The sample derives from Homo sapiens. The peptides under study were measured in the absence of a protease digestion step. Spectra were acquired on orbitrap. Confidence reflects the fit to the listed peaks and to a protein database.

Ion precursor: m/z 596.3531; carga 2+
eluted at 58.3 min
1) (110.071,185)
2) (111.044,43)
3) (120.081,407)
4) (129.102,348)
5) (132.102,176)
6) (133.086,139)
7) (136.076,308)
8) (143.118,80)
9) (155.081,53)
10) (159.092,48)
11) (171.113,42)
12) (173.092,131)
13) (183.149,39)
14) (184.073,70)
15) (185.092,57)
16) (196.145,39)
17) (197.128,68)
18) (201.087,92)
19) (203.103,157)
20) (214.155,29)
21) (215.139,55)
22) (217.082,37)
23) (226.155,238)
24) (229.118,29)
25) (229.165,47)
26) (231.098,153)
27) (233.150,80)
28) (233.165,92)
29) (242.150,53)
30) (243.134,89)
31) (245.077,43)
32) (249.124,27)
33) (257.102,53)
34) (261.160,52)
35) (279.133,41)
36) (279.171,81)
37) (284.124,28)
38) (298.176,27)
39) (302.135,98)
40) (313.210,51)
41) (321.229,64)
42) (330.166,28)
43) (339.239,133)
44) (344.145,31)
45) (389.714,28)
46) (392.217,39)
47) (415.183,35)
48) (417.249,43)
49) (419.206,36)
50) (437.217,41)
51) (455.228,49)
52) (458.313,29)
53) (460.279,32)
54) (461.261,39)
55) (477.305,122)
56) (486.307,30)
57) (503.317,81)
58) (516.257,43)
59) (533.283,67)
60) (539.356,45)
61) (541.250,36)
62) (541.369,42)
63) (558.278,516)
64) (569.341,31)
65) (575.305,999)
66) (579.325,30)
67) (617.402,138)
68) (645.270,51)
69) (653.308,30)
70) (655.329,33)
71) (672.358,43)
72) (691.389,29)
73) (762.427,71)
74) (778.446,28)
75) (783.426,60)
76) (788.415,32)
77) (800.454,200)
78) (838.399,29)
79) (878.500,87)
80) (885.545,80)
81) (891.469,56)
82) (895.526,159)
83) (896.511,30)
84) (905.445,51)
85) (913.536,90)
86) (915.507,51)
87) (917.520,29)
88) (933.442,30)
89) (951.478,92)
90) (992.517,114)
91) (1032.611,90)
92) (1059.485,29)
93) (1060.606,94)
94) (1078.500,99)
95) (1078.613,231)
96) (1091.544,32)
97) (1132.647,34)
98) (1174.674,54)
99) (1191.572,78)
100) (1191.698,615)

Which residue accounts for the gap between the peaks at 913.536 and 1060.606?
With a residue mass of 147.068, phenylalanine (F) matches the gap of 147.070.

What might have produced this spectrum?
RRFDPKLFL
Conf.: confident, 99%

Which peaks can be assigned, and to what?
132.102 -> y1, 279.171 -> y2, 617.402 -> y5, 313.210 -> b2, 460.279 -> b3, 575.305 -> b4, 672.358 -> b5, 800.454 -> b6, 913.536 -> b7, 1060.606 -> b8, 261.160 -> y2-H2O, 558.278 -> b4-NH3, 655.329 -> b5-NH3, 783.426 -> b6-NH3, 392.217 -> b6-NH3^2, 895.526 -> b7-H2O, 896.511 -> b7-NH3, 885.545 -> a7, 1032.611 -> a8, 1191.698 -> parent, 339.239 -> PKL internal, 419.206 -> RFD internal, 486.307 -> PKLF internal, 516.257 -> RFDP internal, 120.081 -> imm. F

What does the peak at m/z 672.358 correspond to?
Ion b5 is the peak at m/z 672.358: the first 5 residues (RRFDP), charge 1+.

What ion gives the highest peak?
At m/z 575.305: b4, corresponding to the first 4 residues (RRFD), charge 1+.

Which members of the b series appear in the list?
b2, b3, b4, b5, b6, b7 and b8.

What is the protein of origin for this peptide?
Nuclear envelope integral membrane protein 1 (NEMP1, O14524), residues 157 to 165.